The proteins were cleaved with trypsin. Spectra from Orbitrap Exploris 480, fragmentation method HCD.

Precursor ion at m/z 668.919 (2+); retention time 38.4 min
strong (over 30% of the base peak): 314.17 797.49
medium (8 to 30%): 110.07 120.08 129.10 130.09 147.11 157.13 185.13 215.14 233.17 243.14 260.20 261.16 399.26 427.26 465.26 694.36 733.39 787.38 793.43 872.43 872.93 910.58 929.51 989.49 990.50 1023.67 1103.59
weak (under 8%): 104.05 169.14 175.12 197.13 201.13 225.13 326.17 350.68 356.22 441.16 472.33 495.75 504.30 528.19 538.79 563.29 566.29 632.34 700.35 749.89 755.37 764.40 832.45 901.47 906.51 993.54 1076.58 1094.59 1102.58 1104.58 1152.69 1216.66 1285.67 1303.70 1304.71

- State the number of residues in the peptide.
  The peptide has 12 residues.

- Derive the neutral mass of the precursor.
  Computed: 1335.823 Da. Method: (m/z − 1.00728) × 2.

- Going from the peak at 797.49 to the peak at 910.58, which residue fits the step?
  gap=113.09; residue=leucine or isoleucine (L/I); residue mass=113.08

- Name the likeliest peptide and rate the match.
  ALEIIPVEVVVR
ID confidence: 0.99

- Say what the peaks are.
  157.13 = a2, 175.12 = y1, 185.13 = b2, 314.17 = b3, 326.17 = PVE internal, 356.22 = LEI internal, 427.26 = b4, 472.33 = y4, 797.49 = y7, 910.58 = y8
Probably mixed in: FSIRPAMADLLSHGMDLK/3 at m/z 668.02, with 147.11 = y1, 260.20 = y2, 504.30 = b4, 563.29 = y5, 700.35 = y6, 787.38 = y7, 989.49 = b9, 1102.58 = b10